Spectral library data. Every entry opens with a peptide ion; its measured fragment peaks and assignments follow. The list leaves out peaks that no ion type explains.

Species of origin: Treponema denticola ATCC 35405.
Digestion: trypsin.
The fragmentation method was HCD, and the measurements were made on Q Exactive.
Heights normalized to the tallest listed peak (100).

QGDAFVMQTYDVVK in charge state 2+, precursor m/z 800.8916
120.081/100 "F immonium"
129.102/83 "y1-H2O"
130.086/35 "y1-NH3"
136.076/51 "Y immonium"
147.113/60 "y1"
158.092/13 "a2"
169.061/18 "b2-NH3"
186.088/18 "b2"
219.149/15 "int. FV-CO"
244.093/14 "int. GDA"
246.182/28 "y2"
247.145/12 "int. FV"
260.106/22 "int. MQ"
283.104/36 "b3-H2O"
284.088/57 "b3-NH3"
301.114/33 "b3"
334.139/18 "int. DAF"
345.250/15 "y3"
354.140/21 "b4-H2O"
355.125/69 "b4-NH3"
372.152/16 "b4"
380.146/21 "int. TYD"
460.278/18 "y4"
479.213/13 "int. TYDV"
501.212/13 "b5-H2O"
502.193/24 "b5-NH3"
600.278/14 "b6-H2O"
623.344/14 "y5"
983.487/27 "y8"
1082.565/15 "y9"
Confidence: 0.99

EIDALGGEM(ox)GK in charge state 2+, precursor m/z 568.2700
129.102/100 "y1-H2O"
130.086/27 "y1-NH3"
147.113/33 "y1"
204.134/14 "y2"
215.139/66 "a2"
225.123/36 "b2-H2O"
243.133/12 "b2"
244.093/11 "int. GGE"
287.171/23 "y3-CH4SO"
340.151/56 "b3-H2O"
351.169/16 "y3"
473.237/9 "y5-CH4SO"
530.258/56 "y6-CH4SO"
594.255/41 "y6"
643.342/19 "y7-CH4SO"
707.340/9 "y7"
829.408/18 "y9-CH4SO"
Confidence: 0.99

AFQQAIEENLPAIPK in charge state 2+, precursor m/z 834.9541
120.081/65 "F immonium"
129.103/52 "y1-H2O"
130.087/12 "y1-NH3"
141.102/7 "int. PA-CO"
147.113/27 "y1"
169.098/23 "int. PA"
191.118/34 "a2"
200.103/7 "int. QA"
219.113/18 "b2"
226.155/18 "y2-H2O"
228.135/7 "int. NL"
243.133/7 "int. IE"
244.166/100 "y2"
257.125/19 "int. QQ"
276.135/15 "int. FQ"
282.182/18 "int. LPA"
328.162/6 "int. QQA"
347.172/14 "b3"
355.125/12 "int. EEN-H2O"
357.250/7 "y3"
373.136/12 "int. EEN"
396.225/8 "int. NLPA"
475.230/8 "b4"
486.219/13 "int. IEEN"
525.340/33 "y5"
546.268/12 "b5"
Confidence: 0.99

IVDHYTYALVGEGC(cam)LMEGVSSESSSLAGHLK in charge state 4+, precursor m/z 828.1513
129.102/27 "y1-H2O"
133.043/15 "C(cam) immonium"
136.076/37 "Y immonium"
157.098/13 "int. VG"
187.072/38 "int. GE"
218.060/26 "int. GC(cam)"
244.093/15 "int. GEG"
251.150/16 "int. HL"
260.197/14 "y2"
261.090/17 "int. ME"
318.112/22 "int. MEG"
331.143/22 "int. GC(cam)L"
397.257/20 "y3"
437.252/13 "y4-NH3"
454.278/40 "y4"
465.247/19 "b4"
525.317/34 "y5"
600.318/13 "a5"
628.312/24 "b5"
638.400/13 "y6"
711.347/14 "b6-H2O"
725.433/17 "y7"
729.360/22 "b6"
812.464/18 "y8"
874.410/17 "b7-H2O"
892.421/25 "b7"
899.497/30 "y9"
963.458/100 "b8"
1028.536/14 "y10"
1076.542/42 "b9"
1115.570/22 "y11"
1202.602/57 "y12"
1358.693/27 "y14"
1487.734/15 "y15"
Confidence: 0.99

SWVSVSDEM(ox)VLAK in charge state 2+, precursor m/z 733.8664
129.102/27 "y1-H2O"
130.086/7 "y1-NH3"
147.113/16 "y1"
159.092/12 "W immonium"
159.113/6 "int. VS-CO"
169.097/5 "int. VS-H2O"
187.108/8 "int. VS"
218.150/9 "y2"
246.124/73 "a2"
274.119/100 "b2"
331.234/11 "y3"
373.188/7 "b3"
430.304/5 "y4"
442.210/10 "b4-H2O"
479.144/8 "int. SDEM(ox)"
642.387/5 "y6-CH4SO"
844.442/14 "y8-CH4SO"
908.439/10 "y8"
1030.542/12 "y10-CH4SO"
1094.542/8 "y10"
1129.615/6 "y11-CH4SO"
Confidence: 0.99